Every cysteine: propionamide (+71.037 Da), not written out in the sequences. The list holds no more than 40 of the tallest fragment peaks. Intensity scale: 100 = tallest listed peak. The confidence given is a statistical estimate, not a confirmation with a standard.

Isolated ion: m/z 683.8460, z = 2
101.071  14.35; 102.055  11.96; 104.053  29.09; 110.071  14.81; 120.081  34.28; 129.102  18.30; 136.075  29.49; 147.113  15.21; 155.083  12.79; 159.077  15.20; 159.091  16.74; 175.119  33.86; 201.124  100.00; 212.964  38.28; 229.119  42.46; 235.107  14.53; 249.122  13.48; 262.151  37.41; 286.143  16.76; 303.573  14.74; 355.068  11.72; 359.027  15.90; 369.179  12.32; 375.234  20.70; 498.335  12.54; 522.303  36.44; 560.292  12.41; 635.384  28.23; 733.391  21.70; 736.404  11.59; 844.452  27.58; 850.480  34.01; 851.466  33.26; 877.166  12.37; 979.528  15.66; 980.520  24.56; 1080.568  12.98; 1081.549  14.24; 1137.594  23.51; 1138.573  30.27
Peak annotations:
| m/z | ion |
|---|---|
| 102.055 | imm E |
| 120.081 | imm F |
| 159.077 | internal-GT |
| 175.119 | y(1)+ |
| 201.124 | a(2)+ |
| 229.119 | b(2)+ |
| 262.151 | y(2)+ |
| 286.143 | b(3)+ |
| 369.179 | b(4)-H2O+ |
| 375.234 | y(3)+ |
| 522.303 | y(4)+ |
| 635.384 | y(5)+ |
| 851.466 | y(7)+ |
| 1081.549 | y(9)+ |
| 1138.573 | y(10)+ |
Top hit: DLGTESQ[Deamidated]IFISR
Match confidence: 85%
Alternative assignments: DLGTESQIFISR at M+1 (10%)
The 1 Da shift has two readings: isotope or deamidation.
Mods: deamidation on Q7
Formula: C59H95N15O22
Calculated mass: 1365.6776 Da
Precursor error: -0.1 ppm
Order not fixed by the main ion series: D1-L2, T4-E5, S6-Q7

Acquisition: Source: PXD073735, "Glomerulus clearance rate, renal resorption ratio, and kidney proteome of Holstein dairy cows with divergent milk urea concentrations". The sample was prepared from Bos taurus. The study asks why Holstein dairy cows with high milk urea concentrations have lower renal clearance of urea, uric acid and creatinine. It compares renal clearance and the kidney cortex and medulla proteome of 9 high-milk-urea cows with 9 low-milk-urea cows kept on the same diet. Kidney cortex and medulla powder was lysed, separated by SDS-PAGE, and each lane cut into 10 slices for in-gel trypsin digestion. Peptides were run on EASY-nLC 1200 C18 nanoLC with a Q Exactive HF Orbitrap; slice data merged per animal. Sample details: strain: German Holstein; material: kidney cortex and medulla; medium: total mixed ration, 15% crude protein. Cleaved with trypsin. Measurements were performed with Q Exactive HF as the instrument.